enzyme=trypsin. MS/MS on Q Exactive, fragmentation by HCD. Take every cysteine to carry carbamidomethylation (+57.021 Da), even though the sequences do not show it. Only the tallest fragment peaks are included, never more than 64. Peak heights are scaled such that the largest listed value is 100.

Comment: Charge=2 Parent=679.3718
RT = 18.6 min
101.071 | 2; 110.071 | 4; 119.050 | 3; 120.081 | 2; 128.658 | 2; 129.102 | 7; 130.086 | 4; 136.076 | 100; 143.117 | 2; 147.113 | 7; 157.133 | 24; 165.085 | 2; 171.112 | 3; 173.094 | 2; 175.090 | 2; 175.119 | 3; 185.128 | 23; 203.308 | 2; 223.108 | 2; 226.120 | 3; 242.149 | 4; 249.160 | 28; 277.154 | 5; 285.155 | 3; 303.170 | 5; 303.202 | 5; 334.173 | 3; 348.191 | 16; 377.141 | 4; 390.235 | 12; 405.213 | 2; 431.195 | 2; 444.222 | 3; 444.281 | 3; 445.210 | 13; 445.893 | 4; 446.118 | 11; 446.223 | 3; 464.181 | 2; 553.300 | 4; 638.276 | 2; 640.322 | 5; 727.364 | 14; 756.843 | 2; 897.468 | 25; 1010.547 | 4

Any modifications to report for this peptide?
No reportable modification.

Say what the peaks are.
- Y immonium, 136.076
- internal-LY-CO, 249.160
- y9, 897.468
- a2, 157.133
- b2, 185.128
- b3, 348.191
- y7, 727.364
- y4, 390.235
- y1-H2O, 129.102
- y1, 147.113
- y6, 640.322
- internal-LY, 277.154
- y3, 303.202
- y1-NH3, 130.086
- y5, 553.300
- y10, 1010.547
- internal-IG, 171.112
- internal-YIG, 334.173
- internal-IG-CO, 143.117

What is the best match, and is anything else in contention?
ALYIGISSYSGVK - 99%

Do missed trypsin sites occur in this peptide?
No missed cleavages.